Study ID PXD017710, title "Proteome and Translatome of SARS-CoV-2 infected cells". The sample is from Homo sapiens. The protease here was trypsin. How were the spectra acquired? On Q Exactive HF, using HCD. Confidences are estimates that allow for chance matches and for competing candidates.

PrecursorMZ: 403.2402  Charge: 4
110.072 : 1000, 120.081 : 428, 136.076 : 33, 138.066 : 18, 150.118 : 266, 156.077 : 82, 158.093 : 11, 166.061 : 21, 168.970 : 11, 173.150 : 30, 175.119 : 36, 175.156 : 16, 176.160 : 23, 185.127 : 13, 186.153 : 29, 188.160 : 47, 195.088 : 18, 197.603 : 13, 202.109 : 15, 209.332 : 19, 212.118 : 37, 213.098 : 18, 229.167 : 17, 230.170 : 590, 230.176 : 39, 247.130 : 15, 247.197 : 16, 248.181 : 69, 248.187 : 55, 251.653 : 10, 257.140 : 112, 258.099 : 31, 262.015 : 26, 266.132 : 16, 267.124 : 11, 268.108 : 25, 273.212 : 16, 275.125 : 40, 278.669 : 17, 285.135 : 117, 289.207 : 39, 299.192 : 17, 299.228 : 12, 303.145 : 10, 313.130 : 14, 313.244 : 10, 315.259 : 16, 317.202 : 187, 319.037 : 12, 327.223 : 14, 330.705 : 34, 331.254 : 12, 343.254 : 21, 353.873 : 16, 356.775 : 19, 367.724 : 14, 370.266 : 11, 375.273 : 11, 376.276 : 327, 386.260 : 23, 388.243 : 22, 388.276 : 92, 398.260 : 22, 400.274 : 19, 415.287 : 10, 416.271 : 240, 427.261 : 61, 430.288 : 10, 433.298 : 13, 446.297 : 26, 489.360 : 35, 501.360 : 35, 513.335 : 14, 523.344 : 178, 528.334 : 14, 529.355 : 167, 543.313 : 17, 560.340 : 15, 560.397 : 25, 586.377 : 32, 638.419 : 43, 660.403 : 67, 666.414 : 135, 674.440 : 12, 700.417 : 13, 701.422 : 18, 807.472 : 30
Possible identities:
1. (+229.16)-SVLHHFHFK(+229.16): 99%
Molecular formula: C72[13C]8H118N18[15N]2O15
Calculated monoisotopic mass: 1608.9295 Da
Precursor error: +1.4 ppm
Matched intensity: 70%
Bonds covered: 8 of 8
Source protein: Periodic tryptophan protein 2 homolog (PWP2, Q15269)
Position in protein: 88-96
Fragment ions: 110.07 = imm H | 120.08 = imm F | 230.17 = tag ion | 247.13 = internal HH-CO | 257.14 = internal HF-CO | 275.13 = internal HH | 285.14 = internal HF | 289.21 = a1 | 317.20 = b1 | 330.71 = y3^2 | 376.28 = y1 | 388.28 = a2 | 398.26 = b2-H2O | 416.27 = b2 | 501.36 = a3 | 523.34 = y2 | 529.36 = b3 | 638.42 = a4 | 660.40 = y3 | 666.41 = b4 | 807.47 = y4